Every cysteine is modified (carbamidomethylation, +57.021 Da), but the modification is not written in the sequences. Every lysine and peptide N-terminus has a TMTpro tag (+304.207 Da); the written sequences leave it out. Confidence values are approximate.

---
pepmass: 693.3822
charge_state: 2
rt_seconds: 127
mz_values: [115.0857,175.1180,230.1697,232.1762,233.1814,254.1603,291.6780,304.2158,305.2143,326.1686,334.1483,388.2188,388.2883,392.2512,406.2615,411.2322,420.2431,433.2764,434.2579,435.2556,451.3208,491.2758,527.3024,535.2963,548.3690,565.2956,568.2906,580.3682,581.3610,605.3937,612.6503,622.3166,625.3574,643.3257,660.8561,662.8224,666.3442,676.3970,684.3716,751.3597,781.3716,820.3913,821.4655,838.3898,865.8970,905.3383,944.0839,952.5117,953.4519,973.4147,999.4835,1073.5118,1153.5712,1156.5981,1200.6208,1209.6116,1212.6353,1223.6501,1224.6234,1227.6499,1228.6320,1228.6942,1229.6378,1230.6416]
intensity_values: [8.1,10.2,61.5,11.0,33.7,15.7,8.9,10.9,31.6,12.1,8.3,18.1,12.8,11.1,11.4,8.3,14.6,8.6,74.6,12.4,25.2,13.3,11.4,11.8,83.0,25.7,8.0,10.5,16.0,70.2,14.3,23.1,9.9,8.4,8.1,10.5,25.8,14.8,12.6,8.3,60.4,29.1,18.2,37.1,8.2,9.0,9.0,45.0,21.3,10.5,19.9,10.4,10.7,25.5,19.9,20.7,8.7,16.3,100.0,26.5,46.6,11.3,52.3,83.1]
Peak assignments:
305.2143	whole tag
406.2615	a(1)
411.2322	y(5)^2+
434.2579	b(1)
451.3208	y(1)
548.3690	y(2)
565.2956	b(2)
605.3937	y(3)
666.3442	a(3)
684.3716	precursor-18^2+
781.3716	b(4)
820.3913	b(5)-18
821.4655	y(5)
838.3898	b(5)
952.5117	y(6)
Likeliest peptide: EMESGPK
Match probability: 0.95
Modifications: only the fixed ones
Calculated monoisotopic mass: 1384.7517 Da
Error: -1.4 ppm
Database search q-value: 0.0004
Source protein: Hematopoietic lineage cell-specific protein (HCLS1, P14317)
Organism: Homo sapiens
Observed mass: 1384.750 Da
Order not fixed by the main ion series: E3-S4

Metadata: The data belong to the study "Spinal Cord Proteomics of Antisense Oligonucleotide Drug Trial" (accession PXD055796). The sample analysed here came from Homo sapiens. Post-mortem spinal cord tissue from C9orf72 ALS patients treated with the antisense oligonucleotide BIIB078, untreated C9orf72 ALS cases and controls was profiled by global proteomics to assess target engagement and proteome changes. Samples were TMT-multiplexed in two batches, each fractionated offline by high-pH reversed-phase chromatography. Conditions of this sample: run type: fraction series; material: spinal cord tissue; extract: high-pH reversed-phase peptide fraction; fraction: 58. Enzyme used for proteolysis: trypsin. Instrument: Orbitrap Astral, HCD.